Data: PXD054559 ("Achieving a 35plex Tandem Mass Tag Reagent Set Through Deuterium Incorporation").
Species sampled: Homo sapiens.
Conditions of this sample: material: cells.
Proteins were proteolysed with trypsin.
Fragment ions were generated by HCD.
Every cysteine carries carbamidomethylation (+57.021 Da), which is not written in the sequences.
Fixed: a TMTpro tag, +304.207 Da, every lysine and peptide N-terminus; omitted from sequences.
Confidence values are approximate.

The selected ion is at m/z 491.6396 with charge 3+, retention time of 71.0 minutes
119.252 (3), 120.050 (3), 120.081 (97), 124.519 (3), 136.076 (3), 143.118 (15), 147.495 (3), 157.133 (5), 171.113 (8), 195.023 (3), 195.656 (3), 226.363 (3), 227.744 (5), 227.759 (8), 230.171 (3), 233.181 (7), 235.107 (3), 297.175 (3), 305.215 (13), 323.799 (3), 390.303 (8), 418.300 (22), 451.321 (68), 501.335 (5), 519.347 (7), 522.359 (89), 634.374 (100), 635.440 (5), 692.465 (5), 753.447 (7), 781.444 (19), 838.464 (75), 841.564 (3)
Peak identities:
- 634.374: b3
- 120.081: immonium F
- 522.359: y2
- 838.464: b5
- 451.321: y1
- 418.300: b1
- 781.444: b4
- 143.118: internal GL-CO
- 305.215: cleaved tag
- 390.303: a1
- 171.113: internal GL
- 519.347: b2
- 753.447: a4
- 692.465: y4
- 635.440: y3
- 501.335: b2-H2O
What it could be: {"ITDFGLAK": "secure"}
Modified residues: only the fixed ones
Molecular formula: C56[13C]14H115N11[15N]4O18
Calculated mass: 1471.8896 Da
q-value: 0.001
Organism: Homo sapiens